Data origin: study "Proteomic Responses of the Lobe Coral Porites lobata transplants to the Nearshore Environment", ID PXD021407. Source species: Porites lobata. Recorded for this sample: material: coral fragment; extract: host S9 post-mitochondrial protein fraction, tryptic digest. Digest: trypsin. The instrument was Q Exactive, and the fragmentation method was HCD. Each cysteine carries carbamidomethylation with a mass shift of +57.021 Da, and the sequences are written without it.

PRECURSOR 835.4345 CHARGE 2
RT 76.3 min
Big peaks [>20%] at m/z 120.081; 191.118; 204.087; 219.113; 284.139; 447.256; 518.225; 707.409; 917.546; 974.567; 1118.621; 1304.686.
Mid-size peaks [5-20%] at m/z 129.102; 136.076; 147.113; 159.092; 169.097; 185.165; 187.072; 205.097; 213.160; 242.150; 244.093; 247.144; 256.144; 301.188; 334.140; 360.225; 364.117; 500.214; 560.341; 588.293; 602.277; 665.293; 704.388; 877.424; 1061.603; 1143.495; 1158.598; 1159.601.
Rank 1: AFFGEGSGPIFLSNVK (99%)
PTMs: none
Theoretical neutral mass: 1668.8512 Da
Error: +2.0 ppm
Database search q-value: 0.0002
Source protein: Lysosomal dipeptide transporter MFSD1 (PLOB_00021622, A0ABN8RNU1)
Position in protein: 84-99
Species: Porites lobata
Measured neutral mass: 1668.854 Da
Marked peaks: 147.113 is y1, 360.225 is y3, 447.256 is y4, 560.341 is y5, 707.409 is y6, 917.546 is y8, 974.567 is y9, 1061.603 is y10, 1118.621 is y11, 1304.686 is y13, 219.113 is b2, 129.102 is y1-H2O, 191.118 is a2, 187.072 is internal GE, 205.097 is internal FG, 244.093 is internal GEG, 334.140 is internal FGE, 120.081 is immonium F